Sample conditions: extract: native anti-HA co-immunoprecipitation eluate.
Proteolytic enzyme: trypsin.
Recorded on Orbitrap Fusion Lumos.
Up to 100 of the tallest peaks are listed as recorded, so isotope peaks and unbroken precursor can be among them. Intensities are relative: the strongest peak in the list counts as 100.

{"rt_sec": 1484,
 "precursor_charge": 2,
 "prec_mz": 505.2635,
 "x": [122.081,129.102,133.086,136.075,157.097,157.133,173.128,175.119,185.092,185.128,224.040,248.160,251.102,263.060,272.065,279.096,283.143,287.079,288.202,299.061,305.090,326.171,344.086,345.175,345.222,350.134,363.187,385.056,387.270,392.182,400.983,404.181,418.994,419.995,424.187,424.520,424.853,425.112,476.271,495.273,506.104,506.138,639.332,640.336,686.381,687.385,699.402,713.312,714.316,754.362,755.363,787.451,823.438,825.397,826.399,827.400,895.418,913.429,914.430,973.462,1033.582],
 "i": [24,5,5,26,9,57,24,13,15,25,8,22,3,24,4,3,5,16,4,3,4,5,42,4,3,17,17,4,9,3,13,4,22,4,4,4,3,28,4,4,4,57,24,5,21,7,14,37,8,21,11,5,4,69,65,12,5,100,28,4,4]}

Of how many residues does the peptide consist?
Length: 9 residues.

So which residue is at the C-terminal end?
Lysine (K).

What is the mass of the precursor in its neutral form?
With 1.00728 as the proton mass, (m/z − 1.00728) × 2 = 1008.512 Da.

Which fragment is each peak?
129.102 -> y1-H2O, 136.075 -> immonium Y, 157.133 -> a2, 185.128 -> b2, 248.160 -> y2, 345.175 -> y3-H2O, 350.134 -> int(ADY), 363.187 -> y3, 392.182 -> int(DYL), 476.271 -> y4, 639.332 -> y5, 640.336 -> y5 M+1, 754.362 -> y6, 755.363 -> y6 M+1, 825.397 -> y7, 826.399 -> y7 M+1, 827.400 -> y7 M+2

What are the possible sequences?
{"ALADYLDTK": "high, 99%"}

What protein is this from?
Dynein heavy chain (SS50377_12114, V6LU11), residues 1812 to 1820.